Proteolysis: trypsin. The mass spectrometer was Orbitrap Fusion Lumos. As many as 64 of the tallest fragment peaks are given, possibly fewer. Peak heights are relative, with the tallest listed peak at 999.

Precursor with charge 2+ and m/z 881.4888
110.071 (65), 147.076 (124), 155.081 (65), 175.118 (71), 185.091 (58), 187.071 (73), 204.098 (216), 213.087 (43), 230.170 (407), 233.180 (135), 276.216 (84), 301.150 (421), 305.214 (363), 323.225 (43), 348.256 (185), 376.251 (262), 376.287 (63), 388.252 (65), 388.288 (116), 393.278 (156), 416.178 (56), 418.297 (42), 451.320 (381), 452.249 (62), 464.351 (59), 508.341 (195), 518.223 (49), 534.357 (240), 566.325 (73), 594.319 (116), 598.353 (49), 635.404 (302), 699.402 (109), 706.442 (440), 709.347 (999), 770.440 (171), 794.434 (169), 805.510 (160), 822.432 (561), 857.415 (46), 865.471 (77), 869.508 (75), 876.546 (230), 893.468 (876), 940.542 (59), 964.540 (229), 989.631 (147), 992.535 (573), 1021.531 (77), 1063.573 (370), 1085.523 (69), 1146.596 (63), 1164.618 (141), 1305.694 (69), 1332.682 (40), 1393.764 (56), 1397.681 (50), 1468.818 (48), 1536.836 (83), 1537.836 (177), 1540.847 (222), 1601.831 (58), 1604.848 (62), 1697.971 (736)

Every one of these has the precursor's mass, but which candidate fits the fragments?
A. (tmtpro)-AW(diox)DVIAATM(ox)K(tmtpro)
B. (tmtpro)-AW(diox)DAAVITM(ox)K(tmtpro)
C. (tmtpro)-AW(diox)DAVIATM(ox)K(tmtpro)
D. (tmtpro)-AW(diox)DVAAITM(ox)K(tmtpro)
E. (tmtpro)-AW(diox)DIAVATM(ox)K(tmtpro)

E, namely (tmtpro)-AW(diox)DIAVATM(ox)K(tmtpro).

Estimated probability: 0.90
Fragment assignments: y1 +K(tmtpro) (451.320), y2 +M(ox) (598.353), y3 +T (699.402), y4 +A (770.440), y5 +V (869.508), y6 +A (940.542), b1 +(tmtpro)-A (376.251), b2 +W(diox) (594.319), b3 +D (709.347), b4 +I (822.432), b5 +A (893.468), b6 +V (992.535), b7 +A (1063.573), b8 +T (1164.618), y2-CH4SO (534.357), y3-CH4SO (635.404), y4-CH4SO (706.442), y5-CH4SO (805.510), y6-CH4SO (876.546), y7-CH4SO (989.631), a1 (348.256), a2 (566.325), a4 (794.434), a5 (865.471), a6 (964.540), int(W(diox)DIA) (518.223), cleaved tag (305.214)